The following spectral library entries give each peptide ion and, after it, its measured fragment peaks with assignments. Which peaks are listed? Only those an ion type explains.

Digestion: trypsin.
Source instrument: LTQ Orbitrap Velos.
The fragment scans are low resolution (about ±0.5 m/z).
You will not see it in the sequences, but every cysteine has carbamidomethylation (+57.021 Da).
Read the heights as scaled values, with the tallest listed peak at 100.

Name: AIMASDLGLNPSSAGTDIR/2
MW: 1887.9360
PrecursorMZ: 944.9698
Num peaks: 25
561.37 15 y5
589.41 5 b6
632.40 10 y6
684.46 6 b7-H2O
702.39 11 b7
719.44 11 y7
741.47 6 b8-H2O
759.44 11 b8
854.58 11 b9-H2O
872.49 33 b9
873.51 12 b9 M+1
885.53 4 y9-H2O
900.58 5 y18-H2O 2+
903.50 100 y9
904.52 37 y9 M+1
909.50 5 y18 2+
968.53 6 b10-H2O
969.50 10 b10-NH3
986.52 34 b10
987.54 11 b10 M+1
1017.56 49 y10
1018.53 19 y10 M+1
1130.63 11 y11
1187.63 32 y12
1188.63 14 y12 M+1
Probability: 99%